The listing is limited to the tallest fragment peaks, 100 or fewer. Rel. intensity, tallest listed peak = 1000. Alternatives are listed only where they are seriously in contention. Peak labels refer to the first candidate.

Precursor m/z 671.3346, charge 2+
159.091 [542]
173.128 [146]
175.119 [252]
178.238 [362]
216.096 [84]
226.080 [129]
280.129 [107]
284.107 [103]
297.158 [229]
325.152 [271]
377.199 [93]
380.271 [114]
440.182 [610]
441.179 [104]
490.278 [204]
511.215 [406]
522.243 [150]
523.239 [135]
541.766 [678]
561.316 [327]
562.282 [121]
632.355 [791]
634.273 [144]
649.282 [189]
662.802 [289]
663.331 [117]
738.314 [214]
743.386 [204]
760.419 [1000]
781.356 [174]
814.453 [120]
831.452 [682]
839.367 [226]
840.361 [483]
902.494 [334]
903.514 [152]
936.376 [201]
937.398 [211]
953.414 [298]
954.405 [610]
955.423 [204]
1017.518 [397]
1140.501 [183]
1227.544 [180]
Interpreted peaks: y1 = 175.119, y6 = 760.419, y7 = 831.452, y8 = 902.494, y9 = 1017.518, b3 = 226.080, b4 = 325.152, b5 = 440.182, b6 = 511.215, y6-17 = 743.386, a4 = 297.158, imm. W = 159.091
Top candidate: GD(-h2o)AVDAAWGTQIR
Reliability: 85%
Lower-ranked matches: none found
Share of listed intensity explained: 40%; Bond coverage: 6 of 12; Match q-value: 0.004; Protein match: Uncharacterized protein (I4F81_011227, A0ACC3CEN4); Location: 535-547

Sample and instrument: The sample was prepared from Pyropia haitanensis. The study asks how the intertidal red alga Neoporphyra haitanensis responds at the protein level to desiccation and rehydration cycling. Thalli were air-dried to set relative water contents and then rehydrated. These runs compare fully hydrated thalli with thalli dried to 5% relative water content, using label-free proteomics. Freeze-dried thalli lysed in SDT buffer, acetone-precipitated, trypsin-digested, desalted; peptides fractionated and analysed by nano-LC (Easy-nLC 1200, PepMap C18) MS/MS on an Orbitrap Fusion Lumos; label-free quantification. Recorded for this sample: material: thalli; treatment: desiccation to 5% relative water content. The peptides come from proteins digested with trypsin. The instrument in this experiment was Orbitrap Fusion Lumos; ions were fragmented by HCD.